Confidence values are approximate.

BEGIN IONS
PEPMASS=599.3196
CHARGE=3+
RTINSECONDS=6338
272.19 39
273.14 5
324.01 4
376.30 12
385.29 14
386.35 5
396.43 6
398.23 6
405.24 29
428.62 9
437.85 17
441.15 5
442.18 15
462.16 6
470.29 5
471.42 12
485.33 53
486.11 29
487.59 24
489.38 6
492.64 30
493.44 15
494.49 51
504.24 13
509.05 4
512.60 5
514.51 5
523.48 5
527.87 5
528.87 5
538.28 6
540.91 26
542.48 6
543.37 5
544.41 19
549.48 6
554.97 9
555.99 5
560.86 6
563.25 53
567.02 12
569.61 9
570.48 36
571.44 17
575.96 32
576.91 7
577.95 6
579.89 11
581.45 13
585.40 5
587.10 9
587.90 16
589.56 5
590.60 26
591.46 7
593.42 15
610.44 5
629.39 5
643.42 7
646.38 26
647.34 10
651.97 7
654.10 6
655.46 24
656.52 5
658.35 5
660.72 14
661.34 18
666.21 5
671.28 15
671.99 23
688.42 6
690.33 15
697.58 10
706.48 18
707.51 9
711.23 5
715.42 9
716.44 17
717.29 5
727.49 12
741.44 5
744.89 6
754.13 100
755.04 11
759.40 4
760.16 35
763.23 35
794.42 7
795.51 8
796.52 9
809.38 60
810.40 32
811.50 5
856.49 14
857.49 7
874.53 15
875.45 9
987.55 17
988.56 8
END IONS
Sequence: [TMT6plex]-VSELDTIYC[Carbamidomethyl]TLPR (0.99)
Molecular formula: C76[13C]4H131N18[15N]O25S | Theoretical neutral mass: 1794.9389 Da | Matched intensity: 40% | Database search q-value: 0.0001 | From protein: Exophilin-5 (EXPH5, Q8NEV8) | Location: 1012-1024 | Observed mass: 1794.937 Da
Peak annotations: 272.19 = y2; 385.29 = y3; 646.38 = y5; 809.38 = y6; 405.24 = y6(2+); 658.35 = b4; 874.53 = b6; 437.85 = b6(2+); 987.55 = b7; 494.49 = b7(2+); 575.96 = b8(2+); 706.48 = b10(2+); 763.23 = b11(2+); 398.23 = b2-H2O; 485.33 = b7-H2O(2+); 754.13 = b11-H2O(2+); 593.42 = p-H2O(3+); 386.35 = y3+i; 647.34 = y5+i; 810.40 = y6+i; 875.45 = b6+i; 988.56 = b7+i

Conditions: Source species: Homo sapiens. Conditions of this sample: fraction: 5. The digesting enzyme was trypsin. Fragment spectra were generated by CID and measured on Orbitrap Fusion Lumos. Fragment tolerance: 0.5 m/z.